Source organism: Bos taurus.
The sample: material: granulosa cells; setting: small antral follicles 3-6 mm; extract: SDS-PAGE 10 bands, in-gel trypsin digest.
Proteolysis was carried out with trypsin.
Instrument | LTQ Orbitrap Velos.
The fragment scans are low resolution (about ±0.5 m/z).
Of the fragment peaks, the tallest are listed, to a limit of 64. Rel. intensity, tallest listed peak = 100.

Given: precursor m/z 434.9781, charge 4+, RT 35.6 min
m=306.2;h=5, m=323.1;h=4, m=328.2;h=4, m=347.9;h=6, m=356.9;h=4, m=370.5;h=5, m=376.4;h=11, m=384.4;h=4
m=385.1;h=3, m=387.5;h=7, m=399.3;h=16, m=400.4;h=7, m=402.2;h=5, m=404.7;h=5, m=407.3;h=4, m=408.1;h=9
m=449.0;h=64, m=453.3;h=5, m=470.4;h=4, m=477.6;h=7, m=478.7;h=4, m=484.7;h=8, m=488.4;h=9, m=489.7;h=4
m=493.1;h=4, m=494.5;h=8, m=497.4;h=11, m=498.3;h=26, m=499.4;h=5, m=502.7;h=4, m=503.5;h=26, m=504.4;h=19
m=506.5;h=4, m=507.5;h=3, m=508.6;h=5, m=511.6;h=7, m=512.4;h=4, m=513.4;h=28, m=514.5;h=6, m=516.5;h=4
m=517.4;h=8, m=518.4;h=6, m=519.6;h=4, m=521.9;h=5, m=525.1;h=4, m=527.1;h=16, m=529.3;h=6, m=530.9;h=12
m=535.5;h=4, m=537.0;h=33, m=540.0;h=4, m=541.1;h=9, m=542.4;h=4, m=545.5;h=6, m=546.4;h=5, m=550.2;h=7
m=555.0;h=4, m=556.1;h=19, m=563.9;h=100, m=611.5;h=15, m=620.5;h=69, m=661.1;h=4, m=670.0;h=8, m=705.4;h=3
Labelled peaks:
- 328.2: b5
- 376.4: y9³⁺
- 399.3: b6
- 449.0: y7²⁺
- 498.3: b7
- 499.4: b7 iso1
- 513.4: y8²⁺
- 537.0: y15³⁺
- 563.9: y9²⁺
- 611.5: b8
- 620.5: y10²⁺
Call: AGGAAAVITEPEHTKER (confidence 99%)
Mods: none; Chemical formula: C73H121N23O26; Precursor mass error: -1.2 ppm; Share of listed intensity explained: 51%; Bond coverage: 7 of 16; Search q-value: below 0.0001; Measured neutral mass: 1735.883 Da